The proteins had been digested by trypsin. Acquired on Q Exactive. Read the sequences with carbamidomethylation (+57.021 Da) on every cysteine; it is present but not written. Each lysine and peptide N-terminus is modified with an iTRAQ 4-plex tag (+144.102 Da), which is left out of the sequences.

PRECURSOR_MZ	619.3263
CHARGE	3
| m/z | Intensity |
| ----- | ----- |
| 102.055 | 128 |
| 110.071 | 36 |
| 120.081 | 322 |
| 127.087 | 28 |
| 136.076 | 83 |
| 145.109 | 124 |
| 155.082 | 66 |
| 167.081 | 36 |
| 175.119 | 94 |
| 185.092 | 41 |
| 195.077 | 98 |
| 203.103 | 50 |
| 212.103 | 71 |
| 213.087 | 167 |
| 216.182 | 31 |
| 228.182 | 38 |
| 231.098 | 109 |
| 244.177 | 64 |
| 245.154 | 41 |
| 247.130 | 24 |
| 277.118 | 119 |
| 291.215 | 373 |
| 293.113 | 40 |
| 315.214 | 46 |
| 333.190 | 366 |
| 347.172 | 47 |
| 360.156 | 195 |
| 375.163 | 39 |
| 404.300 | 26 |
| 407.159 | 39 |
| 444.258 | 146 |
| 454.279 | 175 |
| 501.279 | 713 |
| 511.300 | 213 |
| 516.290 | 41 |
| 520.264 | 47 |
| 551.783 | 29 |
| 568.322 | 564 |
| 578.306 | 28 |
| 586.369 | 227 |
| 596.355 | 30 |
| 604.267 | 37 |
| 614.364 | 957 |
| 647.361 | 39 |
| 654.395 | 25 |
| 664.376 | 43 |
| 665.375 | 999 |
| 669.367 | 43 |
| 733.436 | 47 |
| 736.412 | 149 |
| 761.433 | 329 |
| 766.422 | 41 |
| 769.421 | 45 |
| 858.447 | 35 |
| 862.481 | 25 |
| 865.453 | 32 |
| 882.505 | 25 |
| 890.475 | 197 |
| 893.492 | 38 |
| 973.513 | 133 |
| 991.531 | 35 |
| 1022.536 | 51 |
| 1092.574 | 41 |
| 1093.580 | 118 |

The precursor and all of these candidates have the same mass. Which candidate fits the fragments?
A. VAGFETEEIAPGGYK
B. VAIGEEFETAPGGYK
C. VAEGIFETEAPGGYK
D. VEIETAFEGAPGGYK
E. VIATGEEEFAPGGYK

Choose C, VAEGIFETEAPGGYK. Ion matches (b and y): 9 for A, 11 for B, 16 for C, 8 for D and 10 for E.

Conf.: 99%
Peak identities: imm(E) at 102.055 | imm(F) at 120.081 | int. PG-CO at 127.087 | imm(Y) at 136.076 | cleaved tag at 145.109 | int. PG at 155.082 | int. ET-CO at 203.103 | int. PGG at 212.103 | int. ET-H2O at 213.087 | a1 at 216.182 | int. ET at 231.098 | b1 at 244.177 | int. FE at 277.118 | y1 at 291.215 | b2 at 315.214 | y5++ at 333.190 | b3 at 444.258 | y2 at 454.279 | b4 at 501.279 | y3 at 511.300 | y4 at 568.322 | a5 at 586.369 | b5-H2O at 596.355 | b5 at 614.364 | y5 at 665.375 | a6 at 733.436 | y6 at 736.412 | b6 at 761.433 | a7 at 862.481 | y7 at 865.453 | b7 at 890.475 | b8-H2O at 973.513 | b8 at 991.531